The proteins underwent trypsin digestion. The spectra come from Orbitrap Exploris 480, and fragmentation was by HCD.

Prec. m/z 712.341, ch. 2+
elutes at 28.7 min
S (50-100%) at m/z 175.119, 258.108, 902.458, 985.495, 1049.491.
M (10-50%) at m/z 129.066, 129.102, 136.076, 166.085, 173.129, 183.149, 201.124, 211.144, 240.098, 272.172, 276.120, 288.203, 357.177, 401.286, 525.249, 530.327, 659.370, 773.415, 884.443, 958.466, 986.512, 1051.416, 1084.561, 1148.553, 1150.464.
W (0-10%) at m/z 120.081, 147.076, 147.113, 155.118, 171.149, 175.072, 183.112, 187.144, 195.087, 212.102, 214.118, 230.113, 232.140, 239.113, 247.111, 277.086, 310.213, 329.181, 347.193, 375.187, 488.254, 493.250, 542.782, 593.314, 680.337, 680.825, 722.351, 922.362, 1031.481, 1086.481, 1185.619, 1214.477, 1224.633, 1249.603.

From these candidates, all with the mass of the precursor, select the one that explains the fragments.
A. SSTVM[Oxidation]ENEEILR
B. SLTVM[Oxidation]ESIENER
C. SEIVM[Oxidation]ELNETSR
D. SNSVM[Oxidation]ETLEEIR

It is A, SSTVM[Oxidation]ENEEILR.

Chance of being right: 99%
Fragment ions:
175.119	y1
288.203	y2
401.286	y3
530.327	y4
659.370	y5
773.415	y6
902.458	y7
1049.491	y8
525.249	y8^2
1148.553	y9
1249.603	y10
175.072	b2
276.120	b3
375.187	b4
884.443	y7-H2O
985.495	y8-CH4SO
1031.481	y8-H2O
493.250	y8-CH4SO^2
1084.561	y9-CH4SO
258.108	b3-H2O
357.177	b4-H2O
147.076	a2
347.193	a4
680.337	prec-CH4SO^2
173.129	internal-TV-CO
183.112	internal-TV-H2O
201.124	internal-TV
247.111	internal-VM[Oxidation]
277.086	internal-M[Oxidation]E